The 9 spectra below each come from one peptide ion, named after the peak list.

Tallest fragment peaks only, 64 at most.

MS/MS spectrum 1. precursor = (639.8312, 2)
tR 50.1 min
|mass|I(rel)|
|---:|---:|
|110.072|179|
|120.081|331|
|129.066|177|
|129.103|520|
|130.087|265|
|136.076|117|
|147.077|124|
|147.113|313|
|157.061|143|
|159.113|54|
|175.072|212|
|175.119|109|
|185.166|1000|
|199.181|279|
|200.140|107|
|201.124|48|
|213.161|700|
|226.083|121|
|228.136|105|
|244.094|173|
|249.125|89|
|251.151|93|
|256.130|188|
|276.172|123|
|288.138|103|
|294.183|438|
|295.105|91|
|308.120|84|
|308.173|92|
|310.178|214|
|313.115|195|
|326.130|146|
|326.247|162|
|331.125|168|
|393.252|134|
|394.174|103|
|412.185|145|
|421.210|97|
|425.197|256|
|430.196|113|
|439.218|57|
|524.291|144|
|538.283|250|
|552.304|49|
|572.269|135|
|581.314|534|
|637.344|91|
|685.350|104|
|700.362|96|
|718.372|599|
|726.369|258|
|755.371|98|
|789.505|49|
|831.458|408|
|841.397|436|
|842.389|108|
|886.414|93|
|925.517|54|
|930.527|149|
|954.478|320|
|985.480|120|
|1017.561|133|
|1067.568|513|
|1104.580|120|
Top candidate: SSSSVLHGMVFK
Chance of being right: 99%
Modifications: none | Mass error: +3.2 ppm | Backbone bonds with an ion: 10 of 11
Assigned peaks:
imm(H)	110.072
imm(F)	120.081
y1-H2O	129.103
y1-NH3	130.087
a2	147.077
y1	147.113
b2-H2O	157.061
b2	175.072
b3-H2O	244.094
y2-H2O	276.172
internal GMV	288.138
y2	294.183
internal LHG	308.173
internal HGM	326.130
b4-H2O	331.125
y3	393.252
internal HGMV	425.197
b5-H2O	430.196
internal LHGM	439.218
y4	524.291
y5	581.314
y6	718.372
b8	755.371
y7	831.458
b9	886.414
y8	930.527
b10	985.480
y9	1017.561

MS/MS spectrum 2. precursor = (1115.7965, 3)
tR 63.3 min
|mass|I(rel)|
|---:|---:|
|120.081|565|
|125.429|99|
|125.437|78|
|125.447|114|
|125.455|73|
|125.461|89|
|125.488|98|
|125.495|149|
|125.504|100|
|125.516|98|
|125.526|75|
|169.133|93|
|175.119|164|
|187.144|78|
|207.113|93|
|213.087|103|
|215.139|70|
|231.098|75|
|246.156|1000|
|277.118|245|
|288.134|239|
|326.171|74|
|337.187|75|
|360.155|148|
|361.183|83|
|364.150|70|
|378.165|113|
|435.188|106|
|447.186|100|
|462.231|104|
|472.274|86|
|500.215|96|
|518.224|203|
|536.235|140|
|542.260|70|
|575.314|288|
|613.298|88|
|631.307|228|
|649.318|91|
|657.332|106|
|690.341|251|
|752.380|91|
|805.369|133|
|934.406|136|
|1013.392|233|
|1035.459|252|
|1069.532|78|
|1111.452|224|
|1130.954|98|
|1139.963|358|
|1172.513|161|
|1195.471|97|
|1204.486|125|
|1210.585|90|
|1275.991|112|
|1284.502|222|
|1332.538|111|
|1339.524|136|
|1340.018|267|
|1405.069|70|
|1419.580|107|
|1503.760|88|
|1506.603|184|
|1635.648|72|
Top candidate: ASFETLQC(cam)EGPVC(cam)TEESSC(cam)HTEDDLTDAR as its M+1 isotope
Chance of being right: 90%
Modifications: carbamidomethylation on C8, carbamidomethylation on C13 and carbamidomethylation on C19 | Backbone bonds with an ion: 22 of 28
Assigned peaks:
imm(F)	120.081
y1	175.119
internal TL-CO	187.144
internal ET-H2O	213.087
internal TL	215.139
internal ET	231.098
y2	246.156
internal FE	277.118
b3-H2O	288.134
internal FET-H2O	360.155
y3	361.183
internal SFE	364.150
internal FET	378.165
b4	435.188
y4	462.231
b5	536.235
y5	575.314
b6-H2O	631.307
b6	649.318
y6	690.341
y7	805.369
y8	934.406
y17++	1013.392
y9	1035.459
y19++	1111.452
y20-H2O++	1130.954
y20++	1139.963
y10	1172.513
y21-H2O++	1195.471
y21++	1204.486
y22-NH3++	1275.991
y22++	1284.502
y11	1332.538
y23-H2O++	1339.524
y23-NH3++	1340.018
y24++	1405.069
y12	1419.580
y13	1506.603
y14	1635.648

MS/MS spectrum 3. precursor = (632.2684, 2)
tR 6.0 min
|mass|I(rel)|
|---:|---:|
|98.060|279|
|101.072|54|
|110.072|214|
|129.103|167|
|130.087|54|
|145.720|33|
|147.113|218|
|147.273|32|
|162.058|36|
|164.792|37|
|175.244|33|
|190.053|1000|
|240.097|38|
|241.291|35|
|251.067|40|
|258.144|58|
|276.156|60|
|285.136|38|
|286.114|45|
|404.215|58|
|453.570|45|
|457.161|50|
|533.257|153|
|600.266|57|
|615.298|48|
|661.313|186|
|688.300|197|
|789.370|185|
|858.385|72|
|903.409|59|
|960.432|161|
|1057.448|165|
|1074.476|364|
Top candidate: (ac)-M(ox)NGNQQEQEK
Chance of being right: 99%
Modifications: acetylation on the N-terminus and oxidation on M1 | Mass error: +2.0 ppm | Backbone bonds with an ion: 9 of 9
Assigned peaks:
imm(Q)	101.072
y1-H2O	129.103
y1-NH3	130.087
y1	147.113
a1	162.058
b1	190.053
b2-CH4SO	240.097
y2-H2O	258.144
y2	276.156
internal NGN	286.114
y3	404.215
y4	533.257
precursor-CH4SO++	600.266
y5	661.313
y6	789.370
y7	903.409
y8	960.432
y9-NH3	1057.448
y9	1074.476

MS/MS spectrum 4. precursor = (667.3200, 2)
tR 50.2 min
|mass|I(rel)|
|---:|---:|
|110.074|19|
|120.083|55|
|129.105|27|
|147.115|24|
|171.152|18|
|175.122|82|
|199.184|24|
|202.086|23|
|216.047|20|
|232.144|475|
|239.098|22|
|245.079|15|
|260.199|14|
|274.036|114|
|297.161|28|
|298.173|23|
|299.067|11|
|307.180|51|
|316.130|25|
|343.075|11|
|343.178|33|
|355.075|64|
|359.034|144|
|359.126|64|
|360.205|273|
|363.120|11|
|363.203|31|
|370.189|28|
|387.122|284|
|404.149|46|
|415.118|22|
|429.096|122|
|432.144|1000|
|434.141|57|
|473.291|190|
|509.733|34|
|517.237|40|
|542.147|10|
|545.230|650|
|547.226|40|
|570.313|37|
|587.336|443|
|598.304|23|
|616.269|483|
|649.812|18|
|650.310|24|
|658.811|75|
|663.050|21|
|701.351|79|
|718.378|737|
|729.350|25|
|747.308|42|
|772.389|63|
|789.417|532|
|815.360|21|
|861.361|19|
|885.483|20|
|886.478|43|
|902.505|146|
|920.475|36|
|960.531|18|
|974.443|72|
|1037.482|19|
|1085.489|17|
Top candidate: (carb)-N(deam)LC(cam)LAMNLQGR
Chance of being right: 98%
Modifications: carbamylation on the N-terminus, deamidation on N1 and carbamidomethylation on C3 | Mass error: -1.8 ppm | Backbone bonds with an ion: 8 of 10
Assigned peaks:
y1	175.122
y2	232.144
y3-NH3	343.178
y3	360.205
y4	473.291
y5-NH3	570.313
y5	587.336
y6-NH3	701.351
y6	718.378
y7-NH3	772.389
y7	789.417
y8-NH3	885.483
y8	902.505
b9-NH3	1085.489

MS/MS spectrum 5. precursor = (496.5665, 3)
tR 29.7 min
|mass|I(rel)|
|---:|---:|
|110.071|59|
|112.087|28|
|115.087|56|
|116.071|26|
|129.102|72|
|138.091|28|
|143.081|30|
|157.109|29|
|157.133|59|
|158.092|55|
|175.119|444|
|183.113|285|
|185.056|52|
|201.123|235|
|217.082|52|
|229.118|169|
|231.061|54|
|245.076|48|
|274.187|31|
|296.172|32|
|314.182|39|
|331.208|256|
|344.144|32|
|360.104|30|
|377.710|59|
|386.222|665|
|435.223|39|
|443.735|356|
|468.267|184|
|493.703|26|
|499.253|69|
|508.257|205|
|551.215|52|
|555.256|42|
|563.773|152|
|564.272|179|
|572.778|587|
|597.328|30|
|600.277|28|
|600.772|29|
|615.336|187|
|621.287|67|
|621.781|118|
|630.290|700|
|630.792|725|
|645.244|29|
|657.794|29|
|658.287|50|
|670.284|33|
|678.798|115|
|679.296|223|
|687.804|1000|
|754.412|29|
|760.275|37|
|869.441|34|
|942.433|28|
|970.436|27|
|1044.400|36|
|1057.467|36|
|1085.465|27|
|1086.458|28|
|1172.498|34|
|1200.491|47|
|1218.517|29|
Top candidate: IDDEEDRFHGVR
Chance of being right: 99%
Modifications: none | Mass error: -1.6 ppm | Backbone bonds with an ion: 11 of 11
Assigned peaks:
imm(H)	110.071
imm(R-NH3)	112.087
y1-H2O	157.109
y1-NH3	158.092
y1	175.119
a2	201.123
internal DE-CO	217.082
b2	229.118
internal DD	231.061
internal DE	245.076
y2	274.187
y3-NH3	314.182
y3	331.208
b3	344.144
internal DDE	360.104
y6-NH3++	377.710
y6++	386.222
y7-NH3++	435.223
y7++	443.735
y4	468.267
y8-H2O++	499.253
y8++	508.257
y9-H2O++	563.773
y9-H2O++ iso1	564.272
y9++	572.778
y5	615.336
y10-H2O++	621.287
y10-NH3++	621.781
y10++	630.290
y10++ iso1	630.792
y11-H2O++	678.798
y11-NH3++	679.296
y11++	687.804
y6-NH3	754.412
y7-NH3	869.441

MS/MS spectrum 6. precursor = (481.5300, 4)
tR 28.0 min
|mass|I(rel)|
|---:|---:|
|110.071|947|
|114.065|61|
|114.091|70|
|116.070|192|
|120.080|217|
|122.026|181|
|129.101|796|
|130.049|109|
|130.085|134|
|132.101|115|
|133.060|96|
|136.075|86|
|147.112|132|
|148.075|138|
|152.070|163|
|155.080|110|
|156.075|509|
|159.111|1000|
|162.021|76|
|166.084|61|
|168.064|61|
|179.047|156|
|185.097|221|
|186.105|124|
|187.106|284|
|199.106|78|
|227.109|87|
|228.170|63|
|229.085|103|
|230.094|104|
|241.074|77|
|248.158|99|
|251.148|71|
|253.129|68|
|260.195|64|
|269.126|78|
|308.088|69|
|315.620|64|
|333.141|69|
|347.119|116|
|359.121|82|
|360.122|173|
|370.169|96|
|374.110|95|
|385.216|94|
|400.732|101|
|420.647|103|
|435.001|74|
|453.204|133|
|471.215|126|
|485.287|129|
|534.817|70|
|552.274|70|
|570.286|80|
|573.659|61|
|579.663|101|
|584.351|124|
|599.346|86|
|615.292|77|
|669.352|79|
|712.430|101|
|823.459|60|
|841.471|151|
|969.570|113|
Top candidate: SVPGSQTVVVKEITIHTK
Chance of being right: 99%
Modifications: none | Mass error: +3.7 ppm | Backbone bonds with an ion: 10 of 17
Assigned peaks:
imm(H)	110.071
y2-NH3++	116.070
y1-H2O	129.101
y1-NH3	130.085
y1	147.112
a2	159.111
b2	187.106
y2	248.158
internal PGSQ	370.169
y3	385.216
y16++++	435.001
internal PGSQT	471.215
y8++	485.287
y9++	534.817
internal PGSQTV	570.286
y16+++	579.663
y10++	584.351
y5	599.346
y6	712.430
y7-H2O	823.459
y7	841.471
y8	969.570

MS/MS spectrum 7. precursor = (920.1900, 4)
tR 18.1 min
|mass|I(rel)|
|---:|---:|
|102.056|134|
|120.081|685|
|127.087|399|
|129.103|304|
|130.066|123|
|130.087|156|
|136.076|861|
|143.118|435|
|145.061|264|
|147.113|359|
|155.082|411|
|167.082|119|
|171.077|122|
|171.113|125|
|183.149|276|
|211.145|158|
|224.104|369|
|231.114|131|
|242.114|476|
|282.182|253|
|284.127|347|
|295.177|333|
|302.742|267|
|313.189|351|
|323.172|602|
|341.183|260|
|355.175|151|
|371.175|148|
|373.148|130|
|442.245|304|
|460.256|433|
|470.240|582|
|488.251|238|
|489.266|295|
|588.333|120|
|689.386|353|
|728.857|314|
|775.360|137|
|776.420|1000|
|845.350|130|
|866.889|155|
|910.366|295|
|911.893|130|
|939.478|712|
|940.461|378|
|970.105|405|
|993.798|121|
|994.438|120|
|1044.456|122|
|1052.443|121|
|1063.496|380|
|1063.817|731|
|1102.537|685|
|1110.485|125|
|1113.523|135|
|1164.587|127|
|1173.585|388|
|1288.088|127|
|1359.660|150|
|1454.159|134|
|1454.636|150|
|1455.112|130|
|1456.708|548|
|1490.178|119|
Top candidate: TYVWKIPERSGAGTEDSAC(cam)IPWAYYSTVDQVK
Chance of being right: 90%
Modifications: carbamidomethylation on C19 | Mass error: -5.4 ppm | Backbone bonds with an ion: 10 of 31
Assigned peaks:
imm(E)	102.056
y1-H2O	129.103
y1-NH3	130.087
imm(Y)	136.076
y1	147.113
internal PWA	355.175
internal C(cam)IP	371.175
y8++	470.240
y4	489.266
y5	588.333
y6	689.386
y12++	728.857
y7	776.420
y8	939.478
b28+++	1063.817
y9	1102.537
y10	1173.585
y11	1359.660
y12	1456.708

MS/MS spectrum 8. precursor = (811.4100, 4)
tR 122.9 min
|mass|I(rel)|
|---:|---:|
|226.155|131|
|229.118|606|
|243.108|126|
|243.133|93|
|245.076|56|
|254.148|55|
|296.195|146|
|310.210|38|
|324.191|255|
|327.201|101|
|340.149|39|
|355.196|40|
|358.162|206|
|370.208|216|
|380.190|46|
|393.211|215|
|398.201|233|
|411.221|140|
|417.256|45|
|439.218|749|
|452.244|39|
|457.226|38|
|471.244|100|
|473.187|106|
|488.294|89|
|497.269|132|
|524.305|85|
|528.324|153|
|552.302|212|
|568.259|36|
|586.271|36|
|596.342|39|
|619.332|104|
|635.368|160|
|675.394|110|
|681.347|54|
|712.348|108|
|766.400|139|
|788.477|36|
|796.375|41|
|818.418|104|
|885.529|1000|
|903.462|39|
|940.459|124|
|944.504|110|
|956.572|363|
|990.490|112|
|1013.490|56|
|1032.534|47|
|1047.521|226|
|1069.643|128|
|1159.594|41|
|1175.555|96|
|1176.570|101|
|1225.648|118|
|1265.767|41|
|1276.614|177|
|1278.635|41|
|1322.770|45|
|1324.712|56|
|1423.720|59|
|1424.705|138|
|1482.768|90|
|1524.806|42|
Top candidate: (carb)-GGEALAPRQVLDLEDLVFTQGSHFMANKR
Chance of being right: 90%
Modifications: carbamylation on the N-terminus | Mass error: -6.0 ppm | Backbone bonds with an ion: 13 of 28
Assigned peaks:
b8++	398.201
y3	417.256
y4	488.294
y5	619.332
y12++	712.348
y6	766.400
y14++	818.418
y7	903.462
y16++	940.459
y8	990.490
y9	1047.521
y10	1175.555
y11	1276.614

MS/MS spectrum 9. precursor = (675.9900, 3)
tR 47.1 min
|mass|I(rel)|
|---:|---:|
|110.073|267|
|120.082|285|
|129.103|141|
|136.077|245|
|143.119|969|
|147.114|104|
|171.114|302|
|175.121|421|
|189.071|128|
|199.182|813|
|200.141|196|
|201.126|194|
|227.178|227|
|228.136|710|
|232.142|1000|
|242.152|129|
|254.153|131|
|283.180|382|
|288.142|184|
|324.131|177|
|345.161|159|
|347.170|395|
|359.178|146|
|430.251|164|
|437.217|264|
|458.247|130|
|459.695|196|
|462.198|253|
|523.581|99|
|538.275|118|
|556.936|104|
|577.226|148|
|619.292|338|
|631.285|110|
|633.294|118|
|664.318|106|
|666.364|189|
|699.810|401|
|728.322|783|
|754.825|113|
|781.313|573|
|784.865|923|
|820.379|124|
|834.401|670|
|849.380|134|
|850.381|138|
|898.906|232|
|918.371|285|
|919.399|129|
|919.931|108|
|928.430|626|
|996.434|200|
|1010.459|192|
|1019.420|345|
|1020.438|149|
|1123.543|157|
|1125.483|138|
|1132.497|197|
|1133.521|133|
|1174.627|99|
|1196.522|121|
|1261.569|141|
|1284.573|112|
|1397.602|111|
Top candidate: GIGMVIGHEITHGFDDN(deam)GR
Chance of being right: 99%
Modifications: deamidation on N17 | Mass error: +5.3 ppm | Backbone bonds with an ion: 15 of 18
Assigned peaks:
imm(H)	110.073
imm(F)	120.082
a2	143.119
b2	171.114
y1	175.121
internal GM	189.071
a3	200.141
b3	228.136
y2	232.142
internal GMV	288.142
internal GHE	324.131
y3	347.170
b4	359.178
a5	430.251
internal IGHE	437.217
b5	458.247
y8++	459.695
y4	462.198
y5	577.226
y17+++	619.292
y11++	631.285
y12++	699.810
y13++	728.322
y7	781.313
y14++	784.865
y15++	834.401
y8	918.371
y17++	928.430
y9	1019.420

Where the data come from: The sample under study is from Homo sapiens. Fragmentation was done with HCD.